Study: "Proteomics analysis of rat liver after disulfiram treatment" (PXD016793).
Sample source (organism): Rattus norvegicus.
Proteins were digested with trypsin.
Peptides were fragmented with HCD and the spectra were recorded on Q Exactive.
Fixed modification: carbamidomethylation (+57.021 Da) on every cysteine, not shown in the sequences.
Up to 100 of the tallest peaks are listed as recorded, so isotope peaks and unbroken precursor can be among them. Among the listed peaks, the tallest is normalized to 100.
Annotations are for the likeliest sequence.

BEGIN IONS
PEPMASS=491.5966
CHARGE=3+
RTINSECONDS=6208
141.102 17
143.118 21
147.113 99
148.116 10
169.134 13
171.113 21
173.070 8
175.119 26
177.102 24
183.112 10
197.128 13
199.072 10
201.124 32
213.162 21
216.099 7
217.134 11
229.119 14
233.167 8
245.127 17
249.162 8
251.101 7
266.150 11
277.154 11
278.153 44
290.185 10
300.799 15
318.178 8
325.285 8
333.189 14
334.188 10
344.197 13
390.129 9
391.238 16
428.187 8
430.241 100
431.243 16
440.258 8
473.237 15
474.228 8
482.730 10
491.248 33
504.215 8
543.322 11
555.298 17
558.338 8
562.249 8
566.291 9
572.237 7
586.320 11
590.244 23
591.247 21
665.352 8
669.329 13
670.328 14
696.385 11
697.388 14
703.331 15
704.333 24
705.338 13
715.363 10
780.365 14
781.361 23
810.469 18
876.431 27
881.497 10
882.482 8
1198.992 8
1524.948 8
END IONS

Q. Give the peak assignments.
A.
y4 430.24
y1 175.12
b2 245.13
y4 13C 431.24
b4 473.24
y3 333.19
b3 344.20
b5 586.32
a2 217.13
y5 543.32
b6 715.36

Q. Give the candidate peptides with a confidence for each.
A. PFVELETNLPASR, confident

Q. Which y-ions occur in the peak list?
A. y1, y3, y4 and y5.